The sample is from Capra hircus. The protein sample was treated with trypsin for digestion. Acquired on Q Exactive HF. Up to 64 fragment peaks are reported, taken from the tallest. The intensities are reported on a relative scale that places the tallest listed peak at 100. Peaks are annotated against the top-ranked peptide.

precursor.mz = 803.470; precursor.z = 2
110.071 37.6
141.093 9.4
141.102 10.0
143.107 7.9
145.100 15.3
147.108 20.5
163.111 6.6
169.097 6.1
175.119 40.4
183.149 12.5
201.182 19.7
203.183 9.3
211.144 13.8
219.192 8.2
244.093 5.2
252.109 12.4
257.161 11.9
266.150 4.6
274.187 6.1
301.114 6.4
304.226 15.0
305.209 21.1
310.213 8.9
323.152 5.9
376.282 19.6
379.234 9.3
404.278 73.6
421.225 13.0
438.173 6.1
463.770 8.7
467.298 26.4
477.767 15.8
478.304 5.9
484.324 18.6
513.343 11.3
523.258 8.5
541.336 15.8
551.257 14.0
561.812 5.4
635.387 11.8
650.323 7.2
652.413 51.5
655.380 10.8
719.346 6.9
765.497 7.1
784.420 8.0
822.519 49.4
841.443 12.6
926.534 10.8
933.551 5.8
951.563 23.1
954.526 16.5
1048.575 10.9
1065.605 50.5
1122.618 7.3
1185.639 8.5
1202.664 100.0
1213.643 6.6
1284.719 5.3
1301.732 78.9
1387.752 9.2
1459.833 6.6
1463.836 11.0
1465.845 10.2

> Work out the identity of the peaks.
175.119: y1
274.187: y2
484.324: y4
652.413: y6
765.497: y7
822.519: y8
951.563: y9
1065.605: y10
1202.664: y11
404.278: b1
541.336: b2
655.380: b3
784.420: b4
841.443: b5
954.526: b6
477.767: b6++
1122.618: b8
561.812: b8++
257.161: y2-NH3
467.298: y4-NH3
635.387: y6-NH3
933.551: y9-H2O
1048.575: y10-NH3
1185.639: y11-NH3
376.282: a1
513.343: a2
926.534: a6
141.102: int(PA-CO)
169.097: int(PA)
183.149: int(LP-CO)
211.144: int(LP)
244.093: int(NE)
252.109: int(HN)
266.150: int(PAP)
301.114: int(NEG)
310.213: int(PIV)
379.234: int(LPAP)
438.173: int(HNEG)
478.304: int(PAPIV)
110.071: imm H
305.209: whole tag

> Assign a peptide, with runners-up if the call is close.
[iTRAQ8plex]-VHNEGLPAPIVR (confidence 99%)

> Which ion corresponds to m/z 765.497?
The identity of the m/z 765.497 peak is y7: the last 7 residues (LPAPIVR), charge 1+.